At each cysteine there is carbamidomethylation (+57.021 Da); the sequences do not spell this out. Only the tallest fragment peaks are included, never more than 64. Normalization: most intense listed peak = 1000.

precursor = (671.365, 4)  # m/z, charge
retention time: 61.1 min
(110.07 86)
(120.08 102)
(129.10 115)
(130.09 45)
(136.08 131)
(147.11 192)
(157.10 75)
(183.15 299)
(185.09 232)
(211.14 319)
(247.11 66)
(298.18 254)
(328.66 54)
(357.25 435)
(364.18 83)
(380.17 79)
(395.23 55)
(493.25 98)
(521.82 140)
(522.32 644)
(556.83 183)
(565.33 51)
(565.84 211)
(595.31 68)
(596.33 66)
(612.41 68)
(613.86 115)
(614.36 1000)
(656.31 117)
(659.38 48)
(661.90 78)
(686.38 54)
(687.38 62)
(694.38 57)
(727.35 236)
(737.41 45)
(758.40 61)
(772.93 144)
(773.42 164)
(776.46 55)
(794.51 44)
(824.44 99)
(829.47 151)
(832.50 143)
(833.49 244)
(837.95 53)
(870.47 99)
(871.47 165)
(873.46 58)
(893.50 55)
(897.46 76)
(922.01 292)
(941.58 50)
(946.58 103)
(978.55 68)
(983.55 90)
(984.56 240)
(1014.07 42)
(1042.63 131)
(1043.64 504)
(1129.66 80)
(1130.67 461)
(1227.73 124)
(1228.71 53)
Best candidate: KPLQEVEIAAVTHGALQGLAYLHSH 99%
Mods: none
Explained intensity: 21%
Cleavages seen: 13 of 24
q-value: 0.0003
Protein match: Serine/threonine-protein kinase TAO2 (TAOK2, Q9UL54)
Location: 121-145
Organism: Homo sapiens
Neutral mass: 2681.431 Da
Residues whose order the peaks leave open: K1-E5, V6-E7, A10-G14, H23-H25
What each peak is: 922.01 = b18^2+; 727.35 = y6; 829.47 = b16^2+; 772.93 = b15^2+; 136.08 = immonium Y; 656.31 = y5; 824.44 = b7; 493.25 = y4; 110.07 = immonium H; 364.18 = y6^2+; 380.17 = y3; 897.46 = y8; 978.55 = b19^2+; 596.33 = b5; 873.46 = y17^2+; 893.50 = b17^2+; 328.66 = y5^2+; 837.95 = y16^2+; 737.41 = b14^2+; 1014.07 = b20^2+

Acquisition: Species sampled: Homo sapiens. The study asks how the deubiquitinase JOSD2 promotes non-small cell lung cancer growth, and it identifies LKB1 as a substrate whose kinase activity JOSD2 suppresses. Sample conditions: material: cell lysate affinity pull-down. For digestion, trypsin was used. The peptide ions were fragmented by HCD; the mass spectrometer was Q Exactive Plus.